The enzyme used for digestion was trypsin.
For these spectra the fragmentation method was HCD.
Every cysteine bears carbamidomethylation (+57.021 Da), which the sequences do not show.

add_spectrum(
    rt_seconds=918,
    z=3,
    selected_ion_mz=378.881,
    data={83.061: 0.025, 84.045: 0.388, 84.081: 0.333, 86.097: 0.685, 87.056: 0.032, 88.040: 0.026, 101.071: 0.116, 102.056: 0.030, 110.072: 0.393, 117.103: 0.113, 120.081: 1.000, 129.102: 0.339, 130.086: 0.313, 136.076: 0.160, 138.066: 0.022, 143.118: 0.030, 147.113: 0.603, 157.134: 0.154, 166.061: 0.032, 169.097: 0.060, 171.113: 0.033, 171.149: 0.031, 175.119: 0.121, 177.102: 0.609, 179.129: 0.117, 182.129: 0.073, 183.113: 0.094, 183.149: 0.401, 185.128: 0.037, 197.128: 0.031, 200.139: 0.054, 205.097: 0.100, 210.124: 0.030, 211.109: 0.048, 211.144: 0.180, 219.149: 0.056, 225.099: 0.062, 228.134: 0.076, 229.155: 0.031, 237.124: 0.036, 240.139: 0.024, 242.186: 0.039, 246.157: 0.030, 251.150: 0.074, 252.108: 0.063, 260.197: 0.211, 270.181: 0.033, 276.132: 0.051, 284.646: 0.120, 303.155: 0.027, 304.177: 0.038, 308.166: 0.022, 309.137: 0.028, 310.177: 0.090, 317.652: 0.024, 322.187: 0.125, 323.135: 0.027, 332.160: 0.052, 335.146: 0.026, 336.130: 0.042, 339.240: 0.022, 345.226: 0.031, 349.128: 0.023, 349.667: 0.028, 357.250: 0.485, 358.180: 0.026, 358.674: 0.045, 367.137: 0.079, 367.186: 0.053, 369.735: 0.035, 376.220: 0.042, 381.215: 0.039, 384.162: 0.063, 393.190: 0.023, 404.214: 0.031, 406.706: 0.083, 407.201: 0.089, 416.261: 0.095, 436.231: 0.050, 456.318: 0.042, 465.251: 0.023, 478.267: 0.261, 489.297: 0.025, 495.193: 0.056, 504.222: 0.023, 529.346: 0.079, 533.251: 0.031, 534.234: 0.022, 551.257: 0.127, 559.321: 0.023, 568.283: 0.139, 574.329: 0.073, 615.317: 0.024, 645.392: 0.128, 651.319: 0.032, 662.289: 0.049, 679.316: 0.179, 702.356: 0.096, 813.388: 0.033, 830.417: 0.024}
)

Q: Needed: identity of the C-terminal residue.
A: Residue: lysine (K).

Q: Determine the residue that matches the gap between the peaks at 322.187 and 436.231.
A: Observed difference: 114.044. Matching residue: asparagine (N). Residue mass: 114.043.

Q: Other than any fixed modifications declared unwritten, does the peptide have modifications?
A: The answer is no.

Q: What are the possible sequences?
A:
  ALHNDQVPLK (99%)

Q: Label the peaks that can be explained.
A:
* 84.045 = imm(Q-NH3)
* 84.081 = imm(K-NH3)
* 86.097 = imm(L/I)
* 87.056 = imm(N)
* 88.040 = imm(D)
* 101.071 = imm(Q)
* 110.072 = imm(H)
* 129.102 = y1-H2O+
* 130.086 = y1-NH3+
* 147.113 = y1+
* 157.134 = a2+
* 179.129 = y3++
* 185.128 = b2+
* 242.186 = y2-H2O+
* 260.197 = y2+
* 276.132 = b5++
* 304.177 = b3-H2O+
* 322.187 = b3+
* 339.240 = y3-H2O+
* 357.250 = y3+
* 367.137 = int HND
* 436.231 = b4+
* 456.318 = y4+
* 495.193 = int HNDQ
* 533.251 = b5-H2O+
* 534.234 = b5-NH3+
* 551.257 = b5+
* 651.319 = a6+
* 662.289 = b6-NH3+
* 679.316 = b6+

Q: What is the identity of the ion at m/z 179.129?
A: Peak m/z 179.129 -> y3++: the last 3 residues (PLK), charge 2+.

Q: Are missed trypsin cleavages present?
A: There are none.